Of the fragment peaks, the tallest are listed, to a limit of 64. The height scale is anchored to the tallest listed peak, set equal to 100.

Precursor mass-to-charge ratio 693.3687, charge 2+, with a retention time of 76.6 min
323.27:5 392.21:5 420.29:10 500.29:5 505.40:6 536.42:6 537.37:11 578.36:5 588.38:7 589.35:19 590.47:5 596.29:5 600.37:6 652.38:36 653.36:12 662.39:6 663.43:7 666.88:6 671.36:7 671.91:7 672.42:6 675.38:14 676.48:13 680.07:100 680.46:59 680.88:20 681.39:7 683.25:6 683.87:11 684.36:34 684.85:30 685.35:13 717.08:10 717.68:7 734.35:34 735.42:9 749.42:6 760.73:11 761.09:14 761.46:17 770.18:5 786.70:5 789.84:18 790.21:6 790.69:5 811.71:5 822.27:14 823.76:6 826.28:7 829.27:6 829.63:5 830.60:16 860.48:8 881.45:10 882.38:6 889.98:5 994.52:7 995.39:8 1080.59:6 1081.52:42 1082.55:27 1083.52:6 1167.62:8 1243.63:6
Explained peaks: 392.21 [b1], 652.38 [y5], 653.36 [y5 M+1], 684.36 [parent-H2O++], 734.35 [b4], 735.42 [b4 M+1], 749.42 [y6-H2O], 881.45 [y7 or b5], 994.52 [y8]
Likeliest peptide: [+304.2054]-SLNDFTTQR
Est. probability: 95%
Formula: C52[13C]7H96N17[15N]O20
Precursor mass error: -1.8 ppm
Intensity explained: 18%
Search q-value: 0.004
Measured neutral mass: 1384.723 Da
Residues the ladder does not order: L2-D4, F5-R9

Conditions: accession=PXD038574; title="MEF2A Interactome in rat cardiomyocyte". The analysed material came from Rattus norvegicus. Sample conditions: strain: Sprague Dawley; material: primary neonatal cardiomyocytes; treatment: anti-Flag immunoprecipitation; medium: DMEM/F12 with 10% fetal bovine serum; mixed conditions: 3 Flag-MEF2A transfected and 3 non-transfected control IPs. Protein cleavage by trypsin. The instrument was Orbitrap Fusion, and the fragmentation method was CID. Low-resolution MS/MS; allow 0.5 m/z on fragment masses.